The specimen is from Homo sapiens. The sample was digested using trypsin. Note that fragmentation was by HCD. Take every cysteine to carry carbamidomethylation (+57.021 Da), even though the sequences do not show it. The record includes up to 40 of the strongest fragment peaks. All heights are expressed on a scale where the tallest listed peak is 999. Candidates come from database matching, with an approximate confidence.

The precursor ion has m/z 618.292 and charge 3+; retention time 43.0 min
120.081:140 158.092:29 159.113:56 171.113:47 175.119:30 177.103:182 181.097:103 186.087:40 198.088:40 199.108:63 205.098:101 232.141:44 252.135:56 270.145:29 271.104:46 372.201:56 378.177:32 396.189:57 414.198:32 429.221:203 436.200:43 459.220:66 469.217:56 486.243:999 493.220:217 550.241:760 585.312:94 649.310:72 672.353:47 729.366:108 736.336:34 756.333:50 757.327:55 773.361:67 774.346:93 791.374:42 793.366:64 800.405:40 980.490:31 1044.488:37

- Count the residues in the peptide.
  It has 20 residues.

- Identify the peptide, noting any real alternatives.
  #1 GFGQSNSLPTAGSVGGGM(+15.99)GR (confidence 0.99)

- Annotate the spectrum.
  m/z 175.119: y_1
m/z 232.141: y_2
m/z 436.200: y_4
m/z 493.220: y_5
m/z 550.241: y_6
m/z 649.310: y_7
m/z 736.336: y_8
m/z 793.366: y_9
m/z 205.098: b_2
m/z 791.374: b_8
m/z 158.092: y_1-NH3
m/z 372.201: y_4-CH4SO
m/z 429.221: y_5-CH4SO
m/z 486.243: y_6-CH4SO
m/z 585.312: y_7-CH4SO
m/z 729.366: y_9-CH4SO
m/z 800.405: y_10-CH4SO
m/z 1044.488: y_12-H2O
m/z 773.361: b_8-H2O
m/z 774.346: b_8-NH3
m/z 177.103: a_2
m/z 171.113: int PT-CO
m/z 181.097: int PT-H2O
m/z 186.087: int GQ
m/z 199.108: int PT
m/z 252.135: int PTA-H2O
m/z 270.145: int PTA
m/z 414.198: int PTAGS
m/z 120.081: F immonium